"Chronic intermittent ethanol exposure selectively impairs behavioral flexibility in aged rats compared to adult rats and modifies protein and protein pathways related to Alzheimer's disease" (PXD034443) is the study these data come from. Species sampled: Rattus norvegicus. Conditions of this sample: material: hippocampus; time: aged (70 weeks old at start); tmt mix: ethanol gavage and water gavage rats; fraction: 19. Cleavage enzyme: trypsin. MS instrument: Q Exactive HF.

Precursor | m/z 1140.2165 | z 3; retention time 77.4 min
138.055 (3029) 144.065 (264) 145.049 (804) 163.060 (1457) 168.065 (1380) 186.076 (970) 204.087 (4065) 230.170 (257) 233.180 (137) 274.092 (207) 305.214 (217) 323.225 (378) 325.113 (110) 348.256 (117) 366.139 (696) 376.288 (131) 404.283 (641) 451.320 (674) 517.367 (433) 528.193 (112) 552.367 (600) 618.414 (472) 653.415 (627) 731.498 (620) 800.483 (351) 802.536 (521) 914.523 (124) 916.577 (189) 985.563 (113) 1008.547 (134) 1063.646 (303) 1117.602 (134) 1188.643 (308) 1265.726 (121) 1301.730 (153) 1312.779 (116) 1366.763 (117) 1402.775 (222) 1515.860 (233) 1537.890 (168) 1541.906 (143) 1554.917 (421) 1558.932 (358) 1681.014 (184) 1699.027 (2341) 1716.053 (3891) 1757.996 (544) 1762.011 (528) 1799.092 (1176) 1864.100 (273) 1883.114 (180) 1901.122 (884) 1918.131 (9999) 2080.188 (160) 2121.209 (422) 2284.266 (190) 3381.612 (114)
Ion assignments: y1 451.32; y2 552.37; y3 653.42; y4 800.48; y5 914.52; y6 985.56; y9 1312.78; b1 404.28; b2 517.37; b3 618.41; b4 731.50; b5 802.54; b6 916.58; b7 1063.65; a1 376.29; HexNAc fragment oxonium 138.06; HexNAc fragment oxonium 144.07; HexNAc-2H2O oxonium 168.07; HexNAc-H2O oxonium 186.08; HexNAc oxonium 204.09; HexHexNAc oxonium 366.14; Hex2HexNAc oxonium 528.19; Y0 1716.05; Y3 2284.27; intact tag 305.21
Best candidate: (+304.21)-VLTLAN(+1702.58)FTTK(+304.21)
How sure: probable, 90%
Elemental formula: C131[13C]14H242N16[15N]4O71 | Matched intensity: 48% | Cleavages seen: 9 of 9 | From protein: Thy-1 membrane glycoprotein (Thy1, P01830) | Protein positions: 88-97 | Stretches of unproven order: none